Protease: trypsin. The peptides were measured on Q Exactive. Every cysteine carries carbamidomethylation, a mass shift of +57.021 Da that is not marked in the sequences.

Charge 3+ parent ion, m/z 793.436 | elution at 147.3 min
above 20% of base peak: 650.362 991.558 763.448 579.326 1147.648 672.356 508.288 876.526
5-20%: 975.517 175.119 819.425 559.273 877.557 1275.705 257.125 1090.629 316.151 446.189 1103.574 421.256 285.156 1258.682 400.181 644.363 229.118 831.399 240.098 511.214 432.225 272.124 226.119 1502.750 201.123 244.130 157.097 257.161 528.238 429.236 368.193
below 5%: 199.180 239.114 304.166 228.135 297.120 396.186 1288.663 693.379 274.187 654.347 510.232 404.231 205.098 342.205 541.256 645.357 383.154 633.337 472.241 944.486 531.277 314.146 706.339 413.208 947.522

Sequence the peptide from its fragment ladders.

Precursor neutral mass is 2377.286 Da (m/z 793.436, charge state 3+).

y ladder, starting at 19.018 for water plus a proton, read from the C-terminus:
y1 175.119: +156.101 = R
y2 274.187: +99.068 = V
y3 421.256: +147.069 = F
y4 508.288: +87.032 = S
y5 579.326: +71.038 = A
y6 650.362: +71.036 = A
y7 763.448: +113.086 = L/I
y8 876.526: +113.078 = L/I
y9 991.558: +115.032 = D
y10 1090.629: +99.071 = V
y11 1147.648: +57.019 = G
y12 1275.705: +128.057 = Q
From the end of the y ladder to the whole peptide (MH+): 1102.59 = unidentified residues

b ladder, starting at 1.007 for a proton, read from the N-terminus:
b2 244.130: +243.123 = possibly D + K, or R + S
b4 446.189: +202.059 = possibly A + M, or D + S
b5 559.273: +113.084 = L/I
b6 672.356: +113.083 = L/I
b7 819.425: +147.069 = F
b ion 975.517: +156.092 = possibly R, or G + V
b ion 1103.574: +128.057 = Q
b ion 1288.663: +185.089 = possibly A + N, or G + Q
b ion 1502.750: +214.087 = possibly D + V

So far the sequence reads {243.123}{202.059}LLF{156.092}QQGVDLLAASFVR, with masses in place of the unread parts. L stands for leucine or isoleucine, which have the same mass.

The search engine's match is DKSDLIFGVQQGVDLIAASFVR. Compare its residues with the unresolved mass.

Gap 243.123 -> DK (243.122)
Gap 202.059 -> SD (202.059)
Gap 156.092 -> GV (156.090)
Peptide mass: 2377.264 Da (calculated).

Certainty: near certain
Marked peaks:
157.097 int(GV)
175.119 y1
201.123 int(DL-CO)
205.098 int(FG)
226.119 b2-H2O
228.135 int(VQ)
229.118 int(DL)
244.130 b2
257.125 int(QQ)
257.161 y2-NH3
272.124 int(GVD)
274.187 y2
285.156 int(GVQ)
304.166 int(FGV)
314.146 int(QQG)
316.151 int(SDL)
342.205 int(DLI)
400.181 int(QGVD)
404.231 y3-NH3
421.256 y3
429.236 int(SDLI)
432.225 int(FGVQ)
446.189 b4
508.288 y4
531.277 a5
559.273 b5
579.326 y5
633.337 y6-NH3
644.363 a6
650.362 y6
654.347 b6-H2O
672.356 b6
693.379 y13-H2O(2+)
763.448 y7
819.425 b7
876.526 y8
947.522 a9
975.517 b9
991.558 y9
1090.629 y10
1103.574 b10
1147.648 y11
1258.682 y12-NH3
1275.705 y12
1288.663 b12
1502.750 b14